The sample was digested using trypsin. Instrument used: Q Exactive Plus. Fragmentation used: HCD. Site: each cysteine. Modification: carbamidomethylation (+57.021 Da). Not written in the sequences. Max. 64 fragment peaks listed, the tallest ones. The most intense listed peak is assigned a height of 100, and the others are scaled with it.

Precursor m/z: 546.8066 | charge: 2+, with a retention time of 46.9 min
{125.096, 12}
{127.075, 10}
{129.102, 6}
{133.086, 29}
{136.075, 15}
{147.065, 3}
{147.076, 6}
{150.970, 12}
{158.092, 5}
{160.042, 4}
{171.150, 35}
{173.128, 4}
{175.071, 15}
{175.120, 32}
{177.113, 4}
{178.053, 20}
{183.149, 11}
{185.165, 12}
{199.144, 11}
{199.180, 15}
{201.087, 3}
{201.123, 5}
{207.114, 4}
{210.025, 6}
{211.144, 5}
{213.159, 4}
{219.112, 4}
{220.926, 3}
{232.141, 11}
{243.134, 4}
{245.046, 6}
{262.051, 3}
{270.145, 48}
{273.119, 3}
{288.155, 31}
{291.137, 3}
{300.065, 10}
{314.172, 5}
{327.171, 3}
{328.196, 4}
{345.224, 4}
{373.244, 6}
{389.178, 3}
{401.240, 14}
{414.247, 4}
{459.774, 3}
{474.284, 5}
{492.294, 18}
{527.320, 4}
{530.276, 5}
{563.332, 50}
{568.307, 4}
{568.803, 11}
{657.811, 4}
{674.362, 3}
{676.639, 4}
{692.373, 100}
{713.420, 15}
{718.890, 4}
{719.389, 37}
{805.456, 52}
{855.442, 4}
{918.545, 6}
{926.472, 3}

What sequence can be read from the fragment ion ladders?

The precursor at m/z 546.8066, charge 2+, has a neutral mass of 1091.599 Da.

y series read C-terminus first; origin at water plus a proton (19.018):
y1 175.120: +156.102 = R
y2 232.141: +57.021 = G
y3 345.224: +113.083 = L/I
y4 492.294: +147.070 = F
y5 563.332: +71.038 = A
y6 692.373: +129.041 = E
y7 805.456: +113.083 = L/I
y8 918.545: +113.089 = L/I
Interval from the last y ion to the full peptide (MH+): 174.06 = a gap consistent with S + S

b series from the N-terminal end, starting value H+ (1.007):
b2 175.071: +174.064 = a gap consistent with S + S
b3 288.155: +113.084 = L/I
b4 401.240: +113.085 = L/I
b5 530.276: +129.036 = E

Result: (174.064 Da)LLEAFLGR, incomplete where a mass is shown. I and L are not distinguished.

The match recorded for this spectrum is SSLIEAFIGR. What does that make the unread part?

174.064 Da is SS, whose residues add up to 174.064.
Whole peptide: calculated 1091.598 Da, measured 1091.599.

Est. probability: 99%
Ions assigned:
mz,ion
175.120,y1
232.141,y2
345.224,y3
492.294,y4
563.332,y5
692.373,y6
805.456,y7
918.545,y8
459.774,y8^2+
175.071,b2
288.155,b3
401.240,b4
530.276,b5
158.092,y1-17
328.196,y3-17
474.284,y4-18
674.362,y6-18
270.145,b3-18
147.076,a2
373.244,a4
173.128,internal SL-28
201.087,internal EA
201.123,internal SL
219.112,internal AF
243.134,internal IE
314.172,internal IEA